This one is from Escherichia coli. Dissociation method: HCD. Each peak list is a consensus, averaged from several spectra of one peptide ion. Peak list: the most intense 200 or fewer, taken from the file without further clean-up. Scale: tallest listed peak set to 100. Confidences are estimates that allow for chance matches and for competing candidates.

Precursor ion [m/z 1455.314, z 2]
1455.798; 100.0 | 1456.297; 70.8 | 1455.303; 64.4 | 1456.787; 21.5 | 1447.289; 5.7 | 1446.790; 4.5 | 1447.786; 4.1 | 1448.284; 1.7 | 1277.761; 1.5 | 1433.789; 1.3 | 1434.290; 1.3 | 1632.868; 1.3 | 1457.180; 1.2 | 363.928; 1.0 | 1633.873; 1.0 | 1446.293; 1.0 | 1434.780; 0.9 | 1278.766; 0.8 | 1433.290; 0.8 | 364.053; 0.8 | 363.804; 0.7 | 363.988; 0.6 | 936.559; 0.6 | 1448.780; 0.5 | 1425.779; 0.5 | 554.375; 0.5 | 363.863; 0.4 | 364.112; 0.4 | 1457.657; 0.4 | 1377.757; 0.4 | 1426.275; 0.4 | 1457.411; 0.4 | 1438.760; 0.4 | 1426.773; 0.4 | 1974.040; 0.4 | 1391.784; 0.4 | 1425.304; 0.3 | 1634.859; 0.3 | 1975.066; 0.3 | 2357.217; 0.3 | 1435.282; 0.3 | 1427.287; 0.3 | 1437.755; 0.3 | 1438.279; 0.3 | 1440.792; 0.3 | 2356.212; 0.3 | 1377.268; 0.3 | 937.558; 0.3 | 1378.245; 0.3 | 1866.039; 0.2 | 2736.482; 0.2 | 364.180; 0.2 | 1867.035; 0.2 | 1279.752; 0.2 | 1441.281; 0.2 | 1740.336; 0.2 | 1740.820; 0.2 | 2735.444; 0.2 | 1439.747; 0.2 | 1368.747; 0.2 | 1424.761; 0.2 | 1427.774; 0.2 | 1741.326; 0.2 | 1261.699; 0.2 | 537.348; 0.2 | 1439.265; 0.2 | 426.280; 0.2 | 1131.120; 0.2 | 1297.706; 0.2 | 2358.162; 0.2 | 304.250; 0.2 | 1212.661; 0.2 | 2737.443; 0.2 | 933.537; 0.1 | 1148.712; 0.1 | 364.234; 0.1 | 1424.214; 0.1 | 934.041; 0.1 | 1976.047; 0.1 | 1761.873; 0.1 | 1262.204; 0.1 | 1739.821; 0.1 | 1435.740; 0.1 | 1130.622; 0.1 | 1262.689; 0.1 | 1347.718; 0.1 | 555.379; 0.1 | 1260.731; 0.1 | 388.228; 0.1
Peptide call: RGVLKPGVELVEPTSGNTGIALAYVAAAR (0.90)
PTMs: none
Monoisotopic mass: 2908.6134 Da
Share of listed intensity explained: 94%
Backbone bonds with an ion: 10 of 28
Protein: Cysteine synthase A (cysK, P0ABK5)
Species: Escherichia coli
Order not shown by the fragments: G2-L4, P6-E9, L10-V11, P13-S15, G16-A23, Y24-V25
Peak identities: 388.228 [y(4)], 426.280 [b(4)], 537.348 [b(5)-17], 554.375 [b(5)], 555.379 [b(5) M+1], 936.559 [b(9)], 937.558 [b(9) M+1], 1130.622 [b(23)(2+)], 1131.120 [b(23)(2+) M+1], 1148.712 [b(11)], 1260.731 [b(12)-17], 1261.699 [b(25)(2+)], 1262.204 [b(25)(2+) M+1], 1262.689 [b(25)(2+) M+2], 1277.761 [b(12)], 1278.766 [b(12) M+1], 1279.752 [b(12) M+2], 1347.718 [y(14)], 1368.747 [y(28)-17(2+)], 1377.268 [y(28)(2+)], 1377.757 [y(28)(2+) M+1], 1378.245 [y(28)(2+) M+2], 1446.293 [parent-18(2+)], 1446.790 [parent-17(2+)], 1447.289 [parent-17(2+) M+1], 1447.786 [parent-17(2+) M+2], 1448.284 [parent-17(2+) M+3], 1455.303 [parent(2+)], 1455.798 [parent(2+) M+1], 1456.297 [parent(2+) M+2], 1456.787 [parent(2+) M+3], 1632.868 [y(17)], 1633.873 [y(17) M+1], 1634.859 [y(17) M+2], 1761.873 [y(18)], 1974.040 [y(20)], 1975.066 [y(20) M+1], 1976.047 [y(20) M+2], 2356.212 [y(24)], 2357.217 [y(24) M+1], 2735.444 [b(28)], 2736.482 [y(28)-17], 2737.443 [y(28)-17 M+1]